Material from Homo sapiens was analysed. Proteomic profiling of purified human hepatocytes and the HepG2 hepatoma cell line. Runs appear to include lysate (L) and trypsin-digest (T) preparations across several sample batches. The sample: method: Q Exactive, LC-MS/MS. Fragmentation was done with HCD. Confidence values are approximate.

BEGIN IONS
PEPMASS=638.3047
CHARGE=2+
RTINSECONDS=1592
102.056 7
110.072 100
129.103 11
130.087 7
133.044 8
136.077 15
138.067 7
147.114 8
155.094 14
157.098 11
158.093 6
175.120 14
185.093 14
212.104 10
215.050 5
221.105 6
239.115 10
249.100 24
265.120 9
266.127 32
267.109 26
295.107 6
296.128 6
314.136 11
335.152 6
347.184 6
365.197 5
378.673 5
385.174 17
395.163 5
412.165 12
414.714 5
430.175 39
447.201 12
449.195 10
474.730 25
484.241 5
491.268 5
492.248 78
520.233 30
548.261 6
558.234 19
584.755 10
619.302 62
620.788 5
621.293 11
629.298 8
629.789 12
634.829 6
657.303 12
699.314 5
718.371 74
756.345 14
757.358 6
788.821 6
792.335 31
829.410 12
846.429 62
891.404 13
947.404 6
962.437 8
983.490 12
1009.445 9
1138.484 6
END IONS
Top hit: YQ(+0.98)HQVVANC(+57.02)R
Posterior probability: 0.99
Modified residues: deamidation on Q2 and carbamidomethylation on C9
Molecular formula: C53H82N18O17S
Calculated mass: 1274.5826 Da
Mass error: +9.6 ppm
Explained intensity: 65%
Source protein: Serine hydroxymethyltransferase, cytosolic (SHMT1, P34896)
Protein positions: 327-336
Organism: Homo sapiens
Residues the ladder does not order: Y1-Q2
Fragment annotation:
- H immonium, 110.072
- y8++, 492.248
- y6, 718.371
- y5, 619.302
- y7, 846.429
- b3, 430.175
- internal HQ, 266.127
- y4, 520.233
- internal Q(+0.98)H, 267.109
- b4, 558.234
- Y immonium, 136.077
- y1, 175.120
- b3-H2O, 412.165
- b5, 657.303
- y8, 983.490
- precursor-NH3++, 629.789
- y7-NH3, 829.410
- internal Q(+0.98)H-CO, 239.115
- y3, 449.195
- a2, 265.120
- precursor-H2O++, 629.298
- C(cam) immonium, 133.044
- y9-NH3++, 548.261
- y1-NH3, 158.093
- y2, 335.152
- internal HQV, 365.197